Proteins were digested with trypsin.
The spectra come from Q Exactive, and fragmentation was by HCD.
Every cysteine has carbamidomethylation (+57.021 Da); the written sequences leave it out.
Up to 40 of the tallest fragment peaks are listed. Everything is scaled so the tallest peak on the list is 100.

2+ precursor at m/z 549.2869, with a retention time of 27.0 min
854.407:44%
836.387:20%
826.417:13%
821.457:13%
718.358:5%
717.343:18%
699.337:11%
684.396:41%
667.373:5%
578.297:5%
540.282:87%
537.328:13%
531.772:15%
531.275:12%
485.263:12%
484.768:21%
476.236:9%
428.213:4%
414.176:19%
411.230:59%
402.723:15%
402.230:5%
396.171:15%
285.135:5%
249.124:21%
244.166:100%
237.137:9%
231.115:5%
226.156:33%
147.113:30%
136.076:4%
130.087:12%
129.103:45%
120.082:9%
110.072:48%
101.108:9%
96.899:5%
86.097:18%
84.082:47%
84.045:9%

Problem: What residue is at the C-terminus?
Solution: K, that is, lysine.

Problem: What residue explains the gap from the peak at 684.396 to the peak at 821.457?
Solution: The difference is 137.061, which corresponds to histidine (H), residue mass 137.059.

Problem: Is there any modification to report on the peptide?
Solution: No modifications to list.

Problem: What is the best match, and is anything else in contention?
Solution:
1) EFHFRHPK, probability 99%

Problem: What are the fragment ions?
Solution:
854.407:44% b6
836.387:20% b6-H2O
826.417:13% a6
821.457:13% y6
718.358:5% unknown
717.343:18% b5
699.337:11% b5-H2O
684.396:41% y5
667.373:5% y5-NH3
578.297:5% int. HFRH
540.282:87% precursor-H2O++
537.328:13% y4
531.772:15% unknown
531.275:12% unknown
485.263:12% unknown
484.768:21% y7++
476.236:9% b7++
428.213:4% unknown
414.176:19% b3
411.230:59% y6++
402.723:15% y6-NH3++
402.230:5% unknown
396.171:15% b3-H2O
285.135:5% int. FH
249.124:21% a2
244.166:100% y2
237.137:9% unknown
231.115:5% unknown
226.156:33% y2-H2O
147.113:30% y1
136.076:4% unknown
130.087:12% y1-NH3
129.103:45% y1-H2O
120.082:9% immonium F
110.072:48% immonium H
101.108:9% immonium K
96.899:5% unknown
86.097:18% unknown
84.082:47% immonium K-NH3
84.045:9% immonium E-H2O